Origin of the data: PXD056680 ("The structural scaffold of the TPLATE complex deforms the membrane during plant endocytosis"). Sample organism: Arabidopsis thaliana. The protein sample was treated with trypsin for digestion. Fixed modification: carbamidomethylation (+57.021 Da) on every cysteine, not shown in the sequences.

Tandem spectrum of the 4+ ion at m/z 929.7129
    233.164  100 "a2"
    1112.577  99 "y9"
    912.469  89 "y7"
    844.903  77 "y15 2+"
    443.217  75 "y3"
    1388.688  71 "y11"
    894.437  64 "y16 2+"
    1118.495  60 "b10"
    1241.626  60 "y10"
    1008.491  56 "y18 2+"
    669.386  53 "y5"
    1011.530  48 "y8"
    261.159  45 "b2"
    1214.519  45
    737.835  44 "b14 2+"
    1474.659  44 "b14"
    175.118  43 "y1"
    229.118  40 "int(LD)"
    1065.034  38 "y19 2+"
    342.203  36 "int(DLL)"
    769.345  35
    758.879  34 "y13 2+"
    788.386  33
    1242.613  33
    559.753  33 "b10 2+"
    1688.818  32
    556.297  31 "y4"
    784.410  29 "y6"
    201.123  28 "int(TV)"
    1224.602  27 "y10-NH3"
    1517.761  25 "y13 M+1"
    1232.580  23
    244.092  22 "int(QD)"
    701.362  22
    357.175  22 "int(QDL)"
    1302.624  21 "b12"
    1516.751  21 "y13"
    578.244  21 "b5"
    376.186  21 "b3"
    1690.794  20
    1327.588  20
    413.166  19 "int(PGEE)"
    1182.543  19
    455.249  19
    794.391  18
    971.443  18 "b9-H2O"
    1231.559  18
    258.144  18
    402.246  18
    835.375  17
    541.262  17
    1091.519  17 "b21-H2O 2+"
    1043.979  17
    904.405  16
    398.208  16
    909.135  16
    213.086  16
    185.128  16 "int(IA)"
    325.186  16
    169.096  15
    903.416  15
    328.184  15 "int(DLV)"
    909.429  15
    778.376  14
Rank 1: FLDSDKPGEEIAGDLLDLVGDGAFETVQDLIMHR 0.99
Modifications: none
Formula: C163H255N41O56S
Calculated mass: 3714.8087 Da
Precursor error: +3.7 ppm
Intensity explained: 73%
Bond coverage: 21 of 33
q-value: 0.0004
Precursor neutral mass: 3714.822 Da